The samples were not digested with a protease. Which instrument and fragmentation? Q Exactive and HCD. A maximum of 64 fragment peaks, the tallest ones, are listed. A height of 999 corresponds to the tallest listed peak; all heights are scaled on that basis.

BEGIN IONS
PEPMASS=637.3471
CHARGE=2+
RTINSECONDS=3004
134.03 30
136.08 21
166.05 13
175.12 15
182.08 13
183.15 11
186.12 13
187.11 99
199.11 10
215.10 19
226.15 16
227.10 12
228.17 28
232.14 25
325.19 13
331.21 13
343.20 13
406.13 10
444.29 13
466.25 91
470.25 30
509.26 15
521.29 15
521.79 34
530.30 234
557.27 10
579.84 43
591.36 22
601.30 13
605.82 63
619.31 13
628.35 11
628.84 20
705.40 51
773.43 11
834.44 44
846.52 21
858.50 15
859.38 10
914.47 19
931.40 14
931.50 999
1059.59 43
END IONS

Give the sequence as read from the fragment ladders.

A precursor at m/z 637.3471 with charge 2+ means a neutral mass of 1272.680 Da.

Take water plus a proton (19.018) as the start and read the y series from the C-terminus:
y1 175.12: +156.10 = R
y2 232.14: +57.02 = G
y3 331.21: +99.07 = V
y4 444.29: +113.08 = L/I
y5 591.36: +147.07 = F
y6 705.40: +114.04 = N
y7 834.44: +129.04 = E
y8 931.50: +97.06 = P
y9 1059.59: +128.09 = K
Last y -> MH+ (whole peptide): 214.10 = a gap, perhaps D + V

For the b series, read from the N-terminus and start from a proton (1.007):
b2 215.10: +214.09 = a gap, perhaps D + V
b3 343.20: +128.10 = K

Reading, N- to C-terminus: [214.09 Da]KPENFLVGR (unresolved stretches are given as masses). L is written for L/I.

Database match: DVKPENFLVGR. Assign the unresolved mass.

DV weighs 214.095, for the gap of 214.09.
Its calculated mass is 1272.683 Da, and the precursor gives 1272.680.

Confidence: 99%
Ion assignments: 931.50: y8, 530.30: y9++, 187.11: a2, 466.25: y8++, 705.40: y6, 834.44: y7, 579.84: y10++, 1059.59: y9, 228.17: VK internal, 232.14: y2, 591.36: y5, 628.84: prec-NH3++, 914.47: y8-NH3, 215.10: b2, 226.15: KP internal, 521.29: y9-H2O++, 175.12: y1, 444.29: y4, 325.19: b3-H2O, 331.21: y3, 601.30: PENFL internal, 343.20: b3, 227.10: PE internal, 199.11: PE-CO internal